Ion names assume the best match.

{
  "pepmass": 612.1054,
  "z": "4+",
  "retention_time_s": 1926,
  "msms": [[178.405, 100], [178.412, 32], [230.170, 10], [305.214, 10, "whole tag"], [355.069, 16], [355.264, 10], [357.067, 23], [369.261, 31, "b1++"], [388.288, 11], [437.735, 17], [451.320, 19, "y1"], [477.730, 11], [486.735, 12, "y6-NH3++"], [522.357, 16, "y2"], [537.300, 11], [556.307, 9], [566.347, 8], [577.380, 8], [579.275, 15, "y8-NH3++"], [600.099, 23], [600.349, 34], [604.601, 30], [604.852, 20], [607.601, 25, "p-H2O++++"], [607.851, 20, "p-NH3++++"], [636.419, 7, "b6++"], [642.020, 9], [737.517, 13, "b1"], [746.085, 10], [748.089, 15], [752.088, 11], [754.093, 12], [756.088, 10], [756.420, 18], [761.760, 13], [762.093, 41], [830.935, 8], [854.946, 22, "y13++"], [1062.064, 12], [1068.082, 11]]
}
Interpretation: [TMTpro]-K[TMTpro]PPLLNNADSVQAK[TMTpro] plus a calcium ion in place of two protons (+37.947 Da), site not determined, probability 0.40

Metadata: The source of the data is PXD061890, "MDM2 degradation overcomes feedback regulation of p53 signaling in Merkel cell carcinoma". Derived from Homo sapiens. The proteins were cleaved with trypsin. Fragmentation by HCD; spectra measured on Orbitrap Fusion Lumos.